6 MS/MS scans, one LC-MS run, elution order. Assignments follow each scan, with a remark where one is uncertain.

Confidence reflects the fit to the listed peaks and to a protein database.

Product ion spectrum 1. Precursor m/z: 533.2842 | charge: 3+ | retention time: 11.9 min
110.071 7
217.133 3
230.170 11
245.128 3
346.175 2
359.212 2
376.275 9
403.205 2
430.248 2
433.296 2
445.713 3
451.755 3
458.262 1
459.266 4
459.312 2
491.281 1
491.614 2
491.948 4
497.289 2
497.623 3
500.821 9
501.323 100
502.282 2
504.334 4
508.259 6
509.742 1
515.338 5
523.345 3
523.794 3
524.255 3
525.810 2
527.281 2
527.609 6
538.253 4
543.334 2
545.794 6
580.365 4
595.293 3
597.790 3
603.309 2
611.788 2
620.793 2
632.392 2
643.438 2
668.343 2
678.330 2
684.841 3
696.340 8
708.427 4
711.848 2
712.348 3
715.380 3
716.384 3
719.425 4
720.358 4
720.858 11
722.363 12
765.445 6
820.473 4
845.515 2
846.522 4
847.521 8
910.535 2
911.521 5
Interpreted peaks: y1 +K[TMT6plex] at 376.275, y2 +F at 523.345, y4 +GQ at 708.427, y5++ +H[Carbamidomethyl] at 451.755, y6++ +T at 502.282, y7++ +S at 545.794, y8++ +D at 603.309, b2 +[TMT6plex]-YD at 508.259, b3 +S at 595.293, b4 +T at 696.340, b5++ +H[Carbamidomethyl] at 445.713, b7++ +GQ at 538.253, b8++ +F at 611.788, b4-H2O at 678.330, a4 at 668.343, p-H2O+++ at 527.281, p-NH3+++ at 527.609, imm(H) at 110.071, whole tag at 230.170
Shortlist:
1) [TMT6plex]-YDSTH[Carbamidomethyl]GQFK[TMT6plex], long shot

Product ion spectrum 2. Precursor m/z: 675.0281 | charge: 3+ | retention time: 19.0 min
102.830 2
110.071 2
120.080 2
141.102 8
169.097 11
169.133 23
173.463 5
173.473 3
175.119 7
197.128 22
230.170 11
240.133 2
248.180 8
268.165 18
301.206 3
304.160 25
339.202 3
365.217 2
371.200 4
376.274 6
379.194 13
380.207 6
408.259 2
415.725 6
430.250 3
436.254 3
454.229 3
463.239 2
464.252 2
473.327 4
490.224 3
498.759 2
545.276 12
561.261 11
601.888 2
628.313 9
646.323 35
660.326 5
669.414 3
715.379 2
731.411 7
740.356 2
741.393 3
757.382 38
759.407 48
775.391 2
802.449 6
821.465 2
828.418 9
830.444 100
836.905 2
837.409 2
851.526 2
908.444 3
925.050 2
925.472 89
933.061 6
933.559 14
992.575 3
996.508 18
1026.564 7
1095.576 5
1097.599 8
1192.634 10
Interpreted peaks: y1 +R at 175.119, y2 +E at 304.160, y4 +AD at 490.224, y5 +A at 561.261, y6 +V at 660.326, y7 +P at 757.382, y7++ at 379.194, y8 +A at 828.418, y9 +P at 925.472, y9++ at 463.239, y10 +A at 996.508, y10++ at 498.759, y11 +V at 1095.576, y12 +P at 1192.634, b1 +[TMT6plex]-A at 301.206, b2 +E at 430.250, b3 +D at 545.276, b4 +T at 646.323, b5 +L at 759.407, b6 +A at 830.444, b8 +PV at 1026.564, b9 +A at 1097.599, y7-NH3 at 740.356, y9-NH3 at 908.444, b4-H2O at 628.313, b5-H2O at 741.393, a5 at 731.411, a6 at 802.449, internal AP-CO at 141.102, internal AP at 169.097, internal PV-CO at 169.133, internal PV at 197.128, internal APA at 240.133, internal APV at 268.165, internal APVA at 339.202, internal PVAP at 365.217, internal PVAPA at 436.254, internal PVAAD at 454.229, whole tag at 230.170
Shortlist:
1) [TMT6plex]-AEDTLAPVAPAPVAADER via the M+1 peak, near certain
PTMs: a TMT 6/10/11-plex tag on the N-terminus | Monoisotopic mass: 2021.0632 Da | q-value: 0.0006

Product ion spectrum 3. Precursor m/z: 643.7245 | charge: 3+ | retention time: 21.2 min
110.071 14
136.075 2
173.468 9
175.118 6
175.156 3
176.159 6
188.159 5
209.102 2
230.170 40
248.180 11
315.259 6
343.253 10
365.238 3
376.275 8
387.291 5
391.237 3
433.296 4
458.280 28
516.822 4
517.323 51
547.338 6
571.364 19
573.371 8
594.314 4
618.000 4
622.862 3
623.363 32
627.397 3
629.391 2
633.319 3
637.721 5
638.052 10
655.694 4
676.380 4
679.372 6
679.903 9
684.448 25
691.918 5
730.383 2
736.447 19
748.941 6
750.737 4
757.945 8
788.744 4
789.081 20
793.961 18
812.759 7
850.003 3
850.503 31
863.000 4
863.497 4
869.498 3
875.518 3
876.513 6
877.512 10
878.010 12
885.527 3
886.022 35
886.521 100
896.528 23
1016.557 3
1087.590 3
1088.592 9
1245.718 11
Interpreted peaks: no assignments
Shortlist: not identified

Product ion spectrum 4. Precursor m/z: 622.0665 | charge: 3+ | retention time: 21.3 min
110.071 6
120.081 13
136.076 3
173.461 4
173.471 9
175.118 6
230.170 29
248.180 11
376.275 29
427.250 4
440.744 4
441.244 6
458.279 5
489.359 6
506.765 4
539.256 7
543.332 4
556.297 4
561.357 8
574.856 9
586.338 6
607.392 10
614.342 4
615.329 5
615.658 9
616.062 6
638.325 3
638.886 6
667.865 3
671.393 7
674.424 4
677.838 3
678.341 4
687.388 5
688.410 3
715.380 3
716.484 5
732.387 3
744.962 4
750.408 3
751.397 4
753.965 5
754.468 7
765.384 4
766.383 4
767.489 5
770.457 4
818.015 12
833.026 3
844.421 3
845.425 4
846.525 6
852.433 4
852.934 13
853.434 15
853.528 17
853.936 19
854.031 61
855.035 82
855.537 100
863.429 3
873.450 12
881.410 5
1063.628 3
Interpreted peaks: y1 +K[TMT6plex] at 376.275, y2 +L at 489.359, y4 +QV at 716.484, y7 +PVE[Cation:Na] at 1063.628, y9++ +LK[TMT6plex] at 767.489, b6++ at 574.856, b7++ +Q at 638.886, b8++ +V at 688.410, b9++ +L at 744.962, p-H2O+++ at 616.062, whole tag at 230.170
Shortlist:
1) [TMT6plex]-TLK[TMT6plex]PVEQVLK[TMT6plex] and a sodium ion in place of a proton (+21.982 Da), position not fixed by the fragments, toss-up

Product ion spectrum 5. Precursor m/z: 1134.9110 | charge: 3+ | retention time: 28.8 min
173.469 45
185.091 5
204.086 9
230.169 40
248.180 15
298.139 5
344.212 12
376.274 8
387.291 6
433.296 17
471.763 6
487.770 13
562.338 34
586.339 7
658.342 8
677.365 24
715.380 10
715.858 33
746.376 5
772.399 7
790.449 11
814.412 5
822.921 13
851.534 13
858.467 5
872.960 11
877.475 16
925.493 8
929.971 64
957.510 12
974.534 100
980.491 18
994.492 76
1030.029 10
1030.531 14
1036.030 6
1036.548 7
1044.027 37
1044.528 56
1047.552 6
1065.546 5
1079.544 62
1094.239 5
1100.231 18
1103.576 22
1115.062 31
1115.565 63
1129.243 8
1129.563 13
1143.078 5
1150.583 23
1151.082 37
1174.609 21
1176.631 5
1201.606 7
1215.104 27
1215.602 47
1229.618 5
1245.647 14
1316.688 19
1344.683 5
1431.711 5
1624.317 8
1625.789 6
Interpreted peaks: y1 +K[TMT6plex] at 376.274, y2 +E[Carbamidomethyl] at 562.338, y3 +D at 677.365, y4 +I at 790.449, y5 +S at 877.475, y6 +P at 974.534, y6++ at 487.770, y7 +E at 1103.576, y8 +A at 1174.609, y9 +A at 1245.647, y10 +A at 1316.688, y17++ at 1044.528, y22++ at 1344.683, b1 +[TMT6plex]-N at 344.212, b3 +IE at 586.339, b4 +E at 715.380, b6++ +AR at 471.763, b9++ +PFE at 658.342, b10++ +D at 715.858, b11++ +L at 772.399, b12++ +T at 822.921, b14++ +VD at 929.971, b15++ +E at 994.492, b16++ +V at 1044.027, b17++ +A at 1079.544, b18++ +A at 1115.062, b19++ +A at 1150.583, b20++ +E at 1215.104, y6-NH3 at 957.510, b6-NH3 at 925.493, b12-NH3++ at 814.412, p-NH3+++ at 1129.243, internal PS at 185.091, internal AEP at 298.139, whole tag at 230.169, b18++ M+1 at 1115.565, b19++ M+1 at 1151.082, b20++ M+1 at 1215.602
Shortlist:
1) [TMT6plex]-NIEEARPFEDLTVDEVAAAEPSIDE[Carbamidomethyl]K[TMT6plex], very likely
PTMs: a TMT 6/10/11-plex tag on the N-terminus, carbamidomethylation on E25 and a TMT 6/10/11-plex tag on K26 | Monoisotopic mass: 3401.7244 Da | Precursor mass error: -3.9 ppm | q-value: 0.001

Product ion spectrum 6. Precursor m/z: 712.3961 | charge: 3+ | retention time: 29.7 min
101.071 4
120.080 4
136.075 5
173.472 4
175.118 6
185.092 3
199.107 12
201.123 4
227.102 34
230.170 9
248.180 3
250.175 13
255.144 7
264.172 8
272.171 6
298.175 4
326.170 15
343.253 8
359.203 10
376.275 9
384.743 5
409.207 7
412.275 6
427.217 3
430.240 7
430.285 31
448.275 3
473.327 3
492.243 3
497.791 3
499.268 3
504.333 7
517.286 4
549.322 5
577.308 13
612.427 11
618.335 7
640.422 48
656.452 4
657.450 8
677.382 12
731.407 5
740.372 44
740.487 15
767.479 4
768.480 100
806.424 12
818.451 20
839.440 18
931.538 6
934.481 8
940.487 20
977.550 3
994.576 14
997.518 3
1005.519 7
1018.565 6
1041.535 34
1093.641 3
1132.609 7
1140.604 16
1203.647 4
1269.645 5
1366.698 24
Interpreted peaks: y1 +R at 175.118, y2 +P at 272.171, y3 +S at 359.203, y4 +A at 430.240, y5 +F at 577.308, y6 +Y at 740.372, y7 +V at 839.440, y8 +T at 940.487, y9 +T at 1041.535, y10 +V at 1140.604, y11 +E at 1269.645, y12 +P at 1366.698, b1 +[TMT6plex]-I at 343.253, b2 +S at 430.285, b4 +PL at 640.422, b5 +Q at 768.480, b7 +PE at 994.576, b8 +V at 1093.641, y2-NH3 at 255.144, b2-H2O at 412.275, b7-NH3 at 977.550, a4 at 612.427, a5 at 740.487, internal SP at 185.092, internal PE-CO at 199.107, internal VT at 201.123, internal PE at 227.102, internal SPL at 298.175, internal PEV at 326.170, internal PEVT at 427.217, imm(Q) at 101.071, imm(F) at 120.080, imm(Y) at 136.075, whole tag at 230.170
Shortlist:
1) [TMT6plex]-ISPLQPEVTTVYFASPR via the M+1 peak, near certain
PTMs: a TMT 6/10/11-plex tag on the N-terminus | Monoisotopic mass: 2133.1673 Da | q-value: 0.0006

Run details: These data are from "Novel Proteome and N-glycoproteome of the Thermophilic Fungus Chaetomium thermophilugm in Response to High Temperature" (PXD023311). This one is from Thermochaetoides thermophila. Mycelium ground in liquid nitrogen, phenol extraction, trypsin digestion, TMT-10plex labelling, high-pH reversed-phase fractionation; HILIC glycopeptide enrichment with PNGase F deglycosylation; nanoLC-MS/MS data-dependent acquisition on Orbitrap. Sample details: strain: CGMCC 3.17990; material: mycelium; medium: CCM medium; time: 3 days growth; temperature: 30, 50 and 55 °C mixed in one TMT set; fraction: 2. Enzyme: trypsin. MS/MS on Q Exactive Plus, fragmentation by HCD.